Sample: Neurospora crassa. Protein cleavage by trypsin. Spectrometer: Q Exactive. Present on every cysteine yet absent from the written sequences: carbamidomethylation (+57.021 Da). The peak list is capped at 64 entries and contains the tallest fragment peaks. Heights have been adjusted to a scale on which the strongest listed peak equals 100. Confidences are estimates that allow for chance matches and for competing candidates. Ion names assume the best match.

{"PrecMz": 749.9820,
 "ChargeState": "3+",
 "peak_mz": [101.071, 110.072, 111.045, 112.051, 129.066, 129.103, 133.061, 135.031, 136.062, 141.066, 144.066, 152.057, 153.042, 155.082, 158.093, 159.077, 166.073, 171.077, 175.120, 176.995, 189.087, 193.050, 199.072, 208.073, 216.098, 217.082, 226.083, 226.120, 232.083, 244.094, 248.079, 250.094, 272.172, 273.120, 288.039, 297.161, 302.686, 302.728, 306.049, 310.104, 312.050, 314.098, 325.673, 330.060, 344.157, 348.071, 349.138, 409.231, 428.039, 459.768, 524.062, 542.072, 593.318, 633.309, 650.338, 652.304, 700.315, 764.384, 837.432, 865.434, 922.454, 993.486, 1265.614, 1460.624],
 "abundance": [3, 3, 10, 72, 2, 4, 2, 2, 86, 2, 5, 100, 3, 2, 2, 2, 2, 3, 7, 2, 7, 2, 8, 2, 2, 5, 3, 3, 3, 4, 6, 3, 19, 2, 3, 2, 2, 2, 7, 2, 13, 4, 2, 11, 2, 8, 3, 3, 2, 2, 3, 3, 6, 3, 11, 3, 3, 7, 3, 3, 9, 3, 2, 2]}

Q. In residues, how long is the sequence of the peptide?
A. It has 21 residues.

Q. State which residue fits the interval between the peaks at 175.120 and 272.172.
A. The difference is 97.052, which corresponds to proline (P), residue mass 97.053.

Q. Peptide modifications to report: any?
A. Yes, it is modified: phosphorylation on S6.

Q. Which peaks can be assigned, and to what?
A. 175.120 y1 +R, 272.172 y2 +P, 409.231 y3 +H, 593.318 y5 +PS, 297.161 y5++, 650.338 y6 +G, 325.673 y6++, 764.384 y7 +N, 865.434 y8 +T, 922.454 y9 +G, 993.486 y10 +A, 1265.614 y13 +GTN, 633.309 y13++, 217.082 b2 +DT, 158.093 y1-NH3, 199.072 b2-H2O, 314.098 b3-H2O, 189.087 a2, 273.120 int GTN, 344.157 int GTNA, 101.071 imm Q, 110.072 imm H

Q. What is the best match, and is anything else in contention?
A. DTDQQS[Phospho]EVGTNAGTNGPSHPR
Probability: 0.85
Runners-up: DTDQQSEVGT[Phospho]NAGTNGPSHPR (0.10)
Localization is not certain.

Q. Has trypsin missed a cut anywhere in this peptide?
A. No missed sites.